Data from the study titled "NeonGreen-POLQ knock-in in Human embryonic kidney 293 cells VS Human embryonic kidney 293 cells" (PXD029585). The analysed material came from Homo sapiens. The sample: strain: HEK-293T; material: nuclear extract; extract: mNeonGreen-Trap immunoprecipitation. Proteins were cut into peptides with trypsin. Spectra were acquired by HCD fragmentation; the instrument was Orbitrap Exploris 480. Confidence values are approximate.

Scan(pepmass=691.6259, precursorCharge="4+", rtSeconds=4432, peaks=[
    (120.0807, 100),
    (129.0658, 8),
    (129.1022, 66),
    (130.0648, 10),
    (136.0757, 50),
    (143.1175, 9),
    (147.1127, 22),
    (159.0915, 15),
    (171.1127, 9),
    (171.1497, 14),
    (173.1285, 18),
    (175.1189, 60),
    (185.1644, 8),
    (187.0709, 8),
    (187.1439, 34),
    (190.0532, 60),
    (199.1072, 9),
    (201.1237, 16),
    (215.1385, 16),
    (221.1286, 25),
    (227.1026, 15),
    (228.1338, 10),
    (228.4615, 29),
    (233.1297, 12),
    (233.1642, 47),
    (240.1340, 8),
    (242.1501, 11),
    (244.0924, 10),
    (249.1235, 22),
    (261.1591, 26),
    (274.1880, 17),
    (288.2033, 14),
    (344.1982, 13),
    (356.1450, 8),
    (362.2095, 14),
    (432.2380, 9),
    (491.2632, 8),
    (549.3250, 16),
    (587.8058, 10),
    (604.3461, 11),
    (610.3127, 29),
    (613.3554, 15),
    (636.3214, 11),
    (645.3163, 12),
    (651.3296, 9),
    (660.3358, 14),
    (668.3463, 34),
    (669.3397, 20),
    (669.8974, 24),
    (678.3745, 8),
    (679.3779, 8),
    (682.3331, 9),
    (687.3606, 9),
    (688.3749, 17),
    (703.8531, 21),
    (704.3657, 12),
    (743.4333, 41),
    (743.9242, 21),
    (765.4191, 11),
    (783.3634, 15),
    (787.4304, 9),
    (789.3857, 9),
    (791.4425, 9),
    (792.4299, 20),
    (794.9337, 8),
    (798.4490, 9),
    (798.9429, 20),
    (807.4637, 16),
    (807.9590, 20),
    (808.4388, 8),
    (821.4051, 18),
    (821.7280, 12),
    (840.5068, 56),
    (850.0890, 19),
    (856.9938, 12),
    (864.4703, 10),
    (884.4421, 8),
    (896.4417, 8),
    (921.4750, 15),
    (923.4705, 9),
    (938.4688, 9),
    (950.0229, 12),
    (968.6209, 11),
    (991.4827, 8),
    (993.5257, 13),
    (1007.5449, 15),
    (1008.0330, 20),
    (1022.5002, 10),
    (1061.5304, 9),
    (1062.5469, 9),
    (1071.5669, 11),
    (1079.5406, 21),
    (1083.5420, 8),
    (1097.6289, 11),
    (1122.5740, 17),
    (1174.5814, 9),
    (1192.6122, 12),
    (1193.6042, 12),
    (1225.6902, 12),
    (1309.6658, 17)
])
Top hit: FLTFLQDGEVQFLQEKPAQQLRK - secure, 99%
Mods: none | Formula: C127H199N33O36 | Theoretical neutral mass: 2762.4755 Da | Error: -0.4 ppm | Intensity explained: 36% | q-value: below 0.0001 | Order not fixed by the main ion series: F1-L2, F4-L5, G8-E9, E15-K16, P17-Q20, L21-R22
Peak labels: 120.0807 is immonium F | 129.1022 is y(1)-H2O | 147.1127 is y(1) | 233.1642 is a(2) | 261.1591 is b(2) | 344.1982 is b(3)-H2O | 362.2095 is b(3) | 491.2632 is b(4)-H2O | 549.3250 is y(9)++ | 604.3461 is b(5)-H2O | 613.3554 is y(10)++ | 669.8974 is y(11)++ | 687.3606 is parent-NH3++++ | 743.4333 is y(12)++ | 798.4490 is y(13)-H2O++ | 798.9429 is y(13)-NH3++ | 807.4637 is y(13)++ | 807.9590 is y(13)++ M+1 | 840.5068 is y(7) | 856.9938 is y(14)++ | 950.0229 is y(16)++ | 1007.5449 is y(17)++ | 1062.5469 is y(18)-H2O++ | 1071.5669 is y(18)++ | 1097.6289 is y(9) | 1174.5814 is b(20)++ | 1225.6902 is y(10)